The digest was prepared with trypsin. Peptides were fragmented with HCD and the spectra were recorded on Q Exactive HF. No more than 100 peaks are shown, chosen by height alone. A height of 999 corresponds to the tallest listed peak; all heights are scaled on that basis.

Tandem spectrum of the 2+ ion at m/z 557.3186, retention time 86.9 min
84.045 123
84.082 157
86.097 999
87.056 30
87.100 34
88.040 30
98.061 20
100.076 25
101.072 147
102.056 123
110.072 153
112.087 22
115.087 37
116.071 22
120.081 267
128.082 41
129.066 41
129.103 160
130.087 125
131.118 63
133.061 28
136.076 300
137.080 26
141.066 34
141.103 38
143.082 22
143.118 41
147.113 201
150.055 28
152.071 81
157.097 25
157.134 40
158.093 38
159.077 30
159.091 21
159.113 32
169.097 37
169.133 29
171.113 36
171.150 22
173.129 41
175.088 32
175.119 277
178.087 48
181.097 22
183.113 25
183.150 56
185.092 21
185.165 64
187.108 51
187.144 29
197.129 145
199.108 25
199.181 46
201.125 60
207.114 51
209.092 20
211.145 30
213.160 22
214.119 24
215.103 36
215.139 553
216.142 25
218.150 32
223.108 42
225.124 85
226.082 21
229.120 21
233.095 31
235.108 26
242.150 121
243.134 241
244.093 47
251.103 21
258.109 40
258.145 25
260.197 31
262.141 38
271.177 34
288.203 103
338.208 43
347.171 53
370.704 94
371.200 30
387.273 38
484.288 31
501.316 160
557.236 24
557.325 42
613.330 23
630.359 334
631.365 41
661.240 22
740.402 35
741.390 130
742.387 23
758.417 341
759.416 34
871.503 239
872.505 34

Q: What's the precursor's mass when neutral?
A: Using (m/z − 1.00728) × 2, the mass is 1112.623 Da.

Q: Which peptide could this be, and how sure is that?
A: ELLQENVIR
Reliability: 99%
Other candidates: n/a

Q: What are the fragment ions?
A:
m/z 175.119: y1
m/z 288.203: y2
m/z 387.273: y3
m/z 501.316: y4
m/z 630.359: y5
m/z 758.417: y6
m/z 871.503: y7
m/z 243.134: b2
m/z 158.093: y1-NH3
m/z 271.177: y2-NH3
m/z 484.288: y4-NH3
m/z 740.402: y6-H2O
m/z 741.390: y6-NH3
m/z 370.704: y6-H2O²⁺
m/z 371.200: y6-NH3²⁺
m/z 225.124: b2-H2O
m/z 338.208: b3-H2O
m/z 102.056: a1
m/z 215.139: a2
m/z 185.165: int VI-CO
m/z 213.160: int VI
m/z 214.119: int NV
m/z 226.082: int EN-H2O
m/z 242.150: int LQ
m/z 244.093: int EN
m/z 258.109: int QE
m/z 84.045: Imm-E-H2O
m/z 86.097: Imm-L/I
m/z 87.056: Imm-N
m/z 101.072: Imm-Q
m/z 112.087: Imm-R-NH3
m/z 87.100: Imm-L/I+i
m/z 216.142: a2+i
m/z 631.365: y5+i
m/z 742.387: y6-NH3+i
m/z 759.416: y6+i
m/z 872.505: y7+i